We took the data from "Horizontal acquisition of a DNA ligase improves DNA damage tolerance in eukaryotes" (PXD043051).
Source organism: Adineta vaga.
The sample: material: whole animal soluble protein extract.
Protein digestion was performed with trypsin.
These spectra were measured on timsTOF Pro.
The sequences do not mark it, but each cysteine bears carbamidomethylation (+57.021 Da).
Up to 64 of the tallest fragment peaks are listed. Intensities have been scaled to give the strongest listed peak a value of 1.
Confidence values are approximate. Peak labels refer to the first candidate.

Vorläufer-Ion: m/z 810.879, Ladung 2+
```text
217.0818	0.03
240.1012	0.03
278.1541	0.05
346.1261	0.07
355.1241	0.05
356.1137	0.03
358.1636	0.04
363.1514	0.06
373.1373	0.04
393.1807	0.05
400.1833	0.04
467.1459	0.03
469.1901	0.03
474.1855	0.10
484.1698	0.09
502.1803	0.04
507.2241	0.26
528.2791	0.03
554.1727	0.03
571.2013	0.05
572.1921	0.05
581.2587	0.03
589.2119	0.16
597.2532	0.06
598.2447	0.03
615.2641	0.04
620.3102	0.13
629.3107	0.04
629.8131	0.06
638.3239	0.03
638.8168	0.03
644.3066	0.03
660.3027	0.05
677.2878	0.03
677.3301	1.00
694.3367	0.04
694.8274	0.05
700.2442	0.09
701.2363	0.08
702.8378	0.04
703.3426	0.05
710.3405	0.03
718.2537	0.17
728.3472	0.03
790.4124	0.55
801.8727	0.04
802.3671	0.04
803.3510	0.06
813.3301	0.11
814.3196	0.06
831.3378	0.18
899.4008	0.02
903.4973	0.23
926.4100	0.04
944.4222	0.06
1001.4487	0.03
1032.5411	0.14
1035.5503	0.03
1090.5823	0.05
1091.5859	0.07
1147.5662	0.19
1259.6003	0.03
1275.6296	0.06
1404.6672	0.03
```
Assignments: y2 +MK at 278.1541, y3 +D at 393.1807, y4 +N at 507.2241, y5 +I at 620.3102, y6 +G at 677.3301, y7 +L at 790.4124, y8 +L at 903.4973, y9 +E at 1032.5411, y10 +D at 1147.5662, y11 +Q at 1275.6296, y11^2 at 638.3239, y12 +E at 1404.6672, y12^2 at 702.8378, b2 +SE at 217.0818, b3 +E at 346.1261, b4 +Q at 474.1855, b5 +D at 589.2119, b6 +E at 718.2537, b7 +L at 831.3378, b8 +L at 944.4222, b9 +G at 1001.4487, y6-17 at 660.3027, y11-18^2 at 629.3107, b5-18 at 571.2013, b6-18 at 700.2442, b7-18 at 813.3301, b7-17 at 814.3196, b8-18 at 926.4100, parent-18^2 at 801.8727, parent-17^2 at 802.3671, internal EQD-18 at 355.1241, internal DEL at 358.1636, internal EQD at 373.1373, internal GIND at 400.1833, internal EEQD at 502.1803, y12^2+i at 703.3426
Putative peptide: SEEQDELLGINDMK (0.99)
PTMs: none; Molecular formula: C66H109N17O28S; Explained intensity: 79%; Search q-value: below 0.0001; Protein match: Zinc finger ZPR1-type domain-containing protein (EDS130_LOCUS11380, A0A814RY77); Measured neutral mass: 1619.743 Da; Order not shown by the fragments: S1-E2, M13-K14